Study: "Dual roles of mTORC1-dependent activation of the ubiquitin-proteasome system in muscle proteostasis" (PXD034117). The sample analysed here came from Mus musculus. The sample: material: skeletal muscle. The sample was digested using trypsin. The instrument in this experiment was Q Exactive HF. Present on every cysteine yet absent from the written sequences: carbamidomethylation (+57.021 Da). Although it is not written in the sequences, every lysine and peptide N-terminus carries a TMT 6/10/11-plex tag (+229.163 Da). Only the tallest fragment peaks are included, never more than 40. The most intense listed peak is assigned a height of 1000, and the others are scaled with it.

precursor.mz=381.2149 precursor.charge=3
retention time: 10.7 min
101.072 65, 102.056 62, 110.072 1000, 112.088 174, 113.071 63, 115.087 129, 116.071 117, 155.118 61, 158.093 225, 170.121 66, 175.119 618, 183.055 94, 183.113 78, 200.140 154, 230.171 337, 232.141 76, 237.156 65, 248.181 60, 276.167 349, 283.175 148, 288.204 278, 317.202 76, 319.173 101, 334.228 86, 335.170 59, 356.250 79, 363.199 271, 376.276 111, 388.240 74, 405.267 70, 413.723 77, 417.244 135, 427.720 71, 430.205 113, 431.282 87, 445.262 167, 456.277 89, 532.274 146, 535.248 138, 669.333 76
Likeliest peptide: SRHDEIR - confident, 99%
Modifications: only the fixed ones; Monoisotopic mass: 1140.6203 Da; Species: Mus musculus; Measured neutral mass: 1140.623 Da
Identified fragments: 175.119 y1, 288.204 y2, 417.244 y3, 532.274 y4, 669.333 y5, 335.170 y5^2, 317.202 b1, 237.156 b2^2, 363.199 b4^2, 427.720 b5^2, 158.093 y1-NH3, 456.277 b2-NH3, 102.056 E immonium, 110.072 H immonium, 112.088 R-NH3 immonium, 230.171 cleaved tag